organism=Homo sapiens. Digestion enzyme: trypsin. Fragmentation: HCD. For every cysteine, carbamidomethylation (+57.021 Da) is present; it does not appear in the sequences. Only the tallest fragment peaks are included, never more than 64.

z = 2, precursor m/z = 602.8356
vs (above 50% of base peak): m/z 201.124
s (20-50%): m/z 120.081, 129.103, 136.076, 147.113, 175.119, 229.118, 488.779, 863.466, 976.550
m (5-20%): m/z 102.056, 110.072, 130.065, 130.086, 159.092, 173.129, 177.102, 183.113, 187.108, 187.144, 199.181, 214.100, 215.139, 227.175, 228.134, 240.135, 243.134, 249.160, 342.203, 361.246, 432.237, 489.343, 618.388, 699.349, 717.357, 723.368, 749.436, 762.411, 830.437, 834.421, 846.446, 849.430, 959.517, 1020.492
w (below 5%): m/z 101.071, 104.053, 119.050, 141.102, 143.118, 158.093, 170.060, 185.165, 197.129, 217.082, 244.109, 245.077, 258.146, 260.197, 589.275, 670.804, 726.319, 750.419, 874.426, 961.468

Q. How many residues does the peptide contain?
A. The peptide is 10 residues long.

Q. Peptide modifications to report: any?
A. No reportable modification.

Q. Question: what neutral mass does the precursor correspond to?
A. It comes to 1203.657 Da, via (m/z − 1.00728) × 2.

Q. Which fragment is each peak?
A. 102.06 immonium E | 104.05 immonium M | 129.10 y1-H2O | 130.09 y1-NH3 | 147.11 y1 | 187.14 int. TL-CO | 197.13 int. TL-H2O | 199.18 int. IL-CO | 201.12 a2 | 215.14 int. TL | 227.18 int. IL | 228.13 int. LN | 229.12 b2 | 240.14 int. EK-H2O | 258.15 int. EK | 260.20 y2 | 342.20 b3 | 361.25 y3 | 432.24 y7 2+ | 488.78 y8 2+ | 489.34 y4 | 618.39 y5 | 846.45 y7-NH3 | 863.47 y7 | 959.52 y8-NH3 | 976.55 y8

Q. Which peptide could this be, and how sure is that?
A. DILNMEKTLK
Assignment confidence: 0.99

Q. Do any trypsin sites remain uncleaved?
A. 1 skipped, after K7.

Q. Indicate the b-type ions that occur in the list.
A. b2 and b3.